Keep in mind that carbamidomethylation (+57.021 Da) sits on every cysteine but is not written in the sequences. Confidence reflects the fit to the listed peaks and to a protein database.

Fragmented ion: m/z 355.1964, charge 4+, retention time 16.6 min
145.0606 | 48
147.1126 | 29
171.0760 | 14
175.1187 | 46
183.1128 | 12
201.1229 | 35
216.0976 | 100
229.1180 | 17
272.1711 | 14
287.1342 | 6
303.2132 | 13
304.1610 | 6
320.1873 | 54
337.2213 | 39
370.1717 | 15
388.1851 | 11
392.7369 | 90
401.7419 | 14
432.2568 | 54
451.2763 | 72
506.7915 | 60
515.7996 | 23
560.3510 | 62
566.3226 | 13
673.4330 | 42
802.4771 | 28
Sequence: SGAATEVELKERK
Estimated probability: 99%
Modifications: none
Calculated mass: 1416.7573 Da
Explained intensity: 84%
Cleavages seen: 11 of 12
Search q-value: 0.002
Stretches of unproven order: S1-G2
Interpreted peaks:
mz,ion
145.0606,b2
147.1126,y1
201.1229,internal EV-CO
216.0976,b3
229.1180,internal EV
287.1342,b4
303.2132,y2
337.2213,y5++
370.1717,b5-H2O
388.1851,b5
392.7369,y6-H2O++
401.7419,y6++
432.2568,y3
451.2763,y7++
506.7915,y8-H2O++
515.7996,y8++
560.3510,y4
566.3226,y9++
673.4330,y5
802.4771,y6

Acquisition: The sample: organism: Homo sapiens; material: dental calculus (ancient). Proteins were subjected to digestion with trypsin. Instrument = Q Exactive HF.